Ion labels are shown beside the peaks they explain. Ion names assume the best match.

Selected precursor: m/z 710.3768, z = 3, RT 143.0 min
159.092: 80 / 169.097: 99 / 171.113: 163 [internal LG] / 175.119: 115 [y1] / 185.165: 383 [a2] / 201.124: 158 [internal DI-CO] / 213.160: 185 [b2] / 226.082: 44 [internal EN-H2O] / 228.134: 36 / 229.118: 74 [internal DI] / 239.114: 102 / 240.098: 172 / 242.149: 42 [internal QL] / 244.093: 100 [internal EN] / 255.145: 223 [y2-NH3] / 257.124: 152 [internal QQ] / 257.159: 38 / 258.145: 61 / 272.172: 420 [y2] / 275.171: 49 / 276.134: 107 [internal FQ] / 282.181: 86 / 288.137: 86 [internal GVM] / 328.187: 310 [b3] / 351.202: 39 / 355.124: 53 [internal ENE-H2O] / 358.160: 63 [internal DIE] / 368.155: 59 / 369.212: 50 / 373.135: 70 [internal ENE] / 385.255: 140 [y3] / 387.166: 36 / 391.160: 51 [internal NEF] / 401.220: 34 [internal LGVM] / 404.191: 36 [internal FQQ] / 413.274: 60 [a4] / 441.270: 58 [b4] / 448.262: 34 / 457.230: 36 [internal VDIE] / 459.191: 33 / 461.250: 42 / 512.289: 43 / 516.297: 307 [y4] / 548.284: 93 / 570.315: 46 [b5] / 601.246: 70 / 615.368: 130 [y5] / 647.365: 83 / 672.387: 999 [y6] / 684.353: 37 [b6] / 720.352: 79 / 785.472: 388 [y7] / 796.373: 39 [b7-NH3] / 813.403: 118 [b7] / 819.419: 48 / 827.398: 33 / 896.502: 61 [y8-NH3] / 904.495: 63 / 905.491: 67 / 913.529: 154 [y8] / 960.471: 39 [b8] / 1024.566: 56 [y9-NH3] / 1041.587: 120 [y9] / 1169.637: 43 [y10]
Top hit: LVDIENEFQQQLGVMIPR - near certain, 99%
Elemental formula: C94H153N25O29S
Bond coverage: 16 of 17
Protein's organism: Caenorhabditis elegans
Residues whose order the peaks leave open: L1-V2

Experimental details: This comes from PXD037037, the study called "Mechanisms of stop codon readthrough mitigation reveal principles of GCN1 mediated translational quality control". The study's record names Caenorhabditis elegans and Homo sapiens. Protease for the digest: trypsin. Mass spectrometer: Q Exactive HF. Fragmentation method: HCD.